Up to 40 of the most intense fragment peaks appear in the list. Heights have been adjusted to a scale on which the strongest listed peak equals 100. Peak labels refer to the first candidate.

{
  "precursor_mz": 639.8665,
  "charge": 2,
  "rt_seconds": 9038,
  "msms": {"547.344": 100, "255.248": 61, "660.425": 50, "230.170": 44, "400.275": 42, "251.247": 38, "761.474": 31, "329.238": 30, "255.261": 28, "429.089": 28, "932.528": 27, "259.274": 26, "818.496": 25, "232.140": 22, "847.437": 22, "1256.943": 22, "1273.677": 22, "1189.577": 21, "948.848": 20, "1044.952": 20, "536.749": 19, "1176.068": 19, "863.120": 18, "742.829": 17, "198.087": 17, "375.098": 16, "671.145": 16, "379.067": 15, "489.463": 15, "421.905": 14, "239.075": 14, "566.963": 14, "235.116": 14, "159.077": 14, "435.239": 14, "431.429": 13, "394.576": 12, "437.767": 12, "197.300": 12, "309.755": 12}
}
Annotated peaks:
ion	m/z
b1 +[+229.1629]-V	329.238
b2 +A	400.275
b3 +F	547.344
b4 +I	660.425
b5 +T	761.474
b6 +G	818.496
intact tag	230.170
Assignment: [+229.1629]-VAFITGGGTGLG
Probability correct: 0.99
Molecular formula: C55[13C]4H96N13[15N]O17; Calculated mass: 1277.7182 Da; Precursor mass error: +0.2 ppm; Intensity explained: 33%; Bond coverage: 6 of 11; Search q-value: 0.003; Neutral mass: 1277.718 Da; Order taken from the database: G7-G12

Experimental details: The sample was sourced from Cyprinodon variegatus. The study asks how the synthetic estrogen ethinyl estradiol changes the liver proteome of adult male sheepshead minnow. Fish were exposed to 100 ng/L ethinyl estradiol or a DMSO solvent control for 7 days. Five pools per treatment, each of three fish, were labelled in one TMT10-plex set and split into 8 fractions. Proteins were subjected to digestion with trypsin. The instrument in this experiment was LTQ Orbitrap Elite.